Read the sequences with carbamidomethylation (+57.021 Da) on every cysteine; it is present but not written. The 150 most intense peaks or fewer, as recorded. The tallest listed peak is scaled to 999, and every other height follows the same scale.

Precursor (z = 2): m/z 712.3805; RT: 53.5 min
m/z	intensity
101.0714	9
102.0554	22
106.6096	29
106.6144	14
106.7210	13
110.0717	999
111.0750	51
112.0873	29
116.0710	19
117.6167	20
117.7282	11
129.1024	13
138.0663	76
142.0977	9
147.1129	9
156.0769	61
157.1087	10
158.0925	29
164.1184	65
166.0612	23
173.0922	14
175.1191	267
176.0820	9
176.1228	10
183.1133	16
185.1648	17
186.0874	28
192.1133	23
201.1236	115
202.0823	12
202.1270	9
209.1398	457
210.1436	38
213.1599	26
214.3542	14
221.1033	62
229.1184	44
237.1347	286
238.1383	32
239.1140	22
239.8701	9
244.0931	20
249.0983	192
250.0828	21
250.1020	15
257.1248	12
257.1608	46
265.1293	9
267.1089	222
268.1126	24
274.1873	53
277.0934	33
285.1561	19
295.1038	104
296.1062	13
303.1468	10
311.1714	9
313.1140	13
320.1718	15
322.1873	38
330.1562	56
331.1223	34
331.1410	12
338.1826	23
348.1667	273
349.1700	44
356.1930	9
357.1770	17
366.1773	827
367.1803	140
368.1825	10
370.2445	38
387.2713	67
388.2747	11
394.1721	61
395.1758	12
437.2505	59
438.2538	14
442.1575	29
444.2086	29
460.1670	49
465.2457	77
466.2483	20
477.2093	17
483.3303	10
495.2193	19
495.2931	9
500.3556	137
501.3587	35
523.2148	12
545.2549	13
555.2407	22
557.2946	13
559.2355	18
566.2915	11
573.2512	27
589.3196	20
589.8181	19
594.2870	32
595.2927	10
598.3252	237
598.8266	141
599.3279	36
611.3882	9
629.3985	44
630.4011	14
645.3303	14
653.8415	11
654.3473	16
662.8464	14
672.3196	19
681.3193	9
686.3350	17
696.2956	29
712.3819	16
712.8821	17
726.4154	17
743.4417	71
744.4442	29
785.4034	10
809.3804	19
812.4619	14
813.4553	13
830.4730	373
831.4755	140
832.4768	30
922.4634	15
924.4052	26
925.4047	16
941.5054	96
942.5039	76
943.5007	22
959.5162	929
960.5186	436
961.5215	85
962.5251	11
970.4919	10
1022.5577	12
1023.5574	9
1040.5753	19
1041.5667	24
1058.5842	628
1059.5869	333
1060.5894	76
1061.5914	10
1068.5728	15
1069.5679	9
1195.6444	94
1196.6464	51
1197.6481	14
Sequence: VEHVESNEILVR - high, 99%
Molecular formula: C61H102N18O21; Calculated monoisotopic mass: 1422.7467 Da; Precursor error: -0.2 ppm; Intensity explained: 87%; Backbone bonds with an ion: 11 of 11; Source protein: DNA-directed RNA polymerase subunit beta (rpoB, Q932F8); Species: Staphylococcus aureus; Neutral mass: 1422.746 Da
Annotation:
110.07	immonium H
959.52	y8
366.18	b3
1058.58	y9
209.14	internal-HV-CO
960.52	y8 isotope
830.47	y7
1059.59	y9 isotope
237.13	internal-HV
348.17	b3-H2O
175.12	y1
598.33	y10²⁺
267.11	internal-EH
249.10	internal-EH-H2O
598.83	y10²⁺ isotope
367.18	b3 isotope
831.48	y7 isotope
500.36	y4
201.12	a2
941.51	y8-H2O
1195.64	y10
961.52	y8 2nd isotope
465.25	b4
942.50	y8-H2O isotope
1060.59	y9 2nd isotope
743.44	y6
387.27	y3
437.25	a4
274.19	y2
1196.65	y10 isotope
111.08	immonium H isotope
460.17	internal-ESNE
257.16	y2-NH3
229.12	b2
349.17	b3-H2O isotope
629.40	y5
210.14	internal-HV-CO isotope
370.24	y3-NH3
599.33	y10²⁺ 2nd isotope
501.36	y4 isotope
331.12	internal-ESN
594.29	b5
238.14	internal-HV isotope
832.48	y7 2nd isotope
744.44	y6 isotope
112.09	immonium R-NH3
444.21	internal-SNEI
158.09	y1-NH3
213.16	internal-LV
924.41	b8
268.11	internal-EH isotope
1041.57	y9-NH3
338.18	a3
102.06	immonium E
239.11	internal-EH-CO
943.50	y8-H2O 2nd isotope
589.32	y10-H2O²⁺
466.25	b4 isotope
244.09	internal-NE
589.82	y10-H2O²⁺ isotope
1040.58	y9-H2O
495.22	internal-EHVE
185.16	internal-LV-CO
726.42	y6-NH3
712.88	precursor²⁺ isotope
357.18	internal-NEI
654.35	y11-H2O²⁺ isotope
925.40	b8 isotope
712.38	precursor²⁺
250.10	internal-EH-H2O isotope
812.46	y7-H2O
438.25	a4 isotope
1197.65	y10 2nd isotope
630.40	y5 isotope
662.85	y11²⁺
313.11	internal-ESN-H2O
202.08	internal-SN
962.53	y8 3rd isotope
566.29	a5
388.27	y3 isotope
653.84	y11-H2O²⁺
1061.59	y9 3rd isotope
368.18	b3 2nd isotope
157.11	y1-H2O
176.12	y1 isotope
483.33	y4-NH3
595.29	b5 isotope
681.32	b6
611.39	y5-H2O
202.13	a2 isotope

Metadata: organism=Staphylococcus aureus. The study asks how a phage-resistant clinical Staphylococcus aureus strain of sequence type 239 responds to infection with a Herelleviridae phage. Exponential cultures were either infected with phage vB_SauM-515A1 at MOI 10 or left uninfected for 30 min, in three biological replicates, and analysed by proteomics alongside transcriptomics. The sample: strain: SA191REV (sequence type 239); material: cells; medium: LB. Digested with trypsin. The instrument was Q Exactive HF.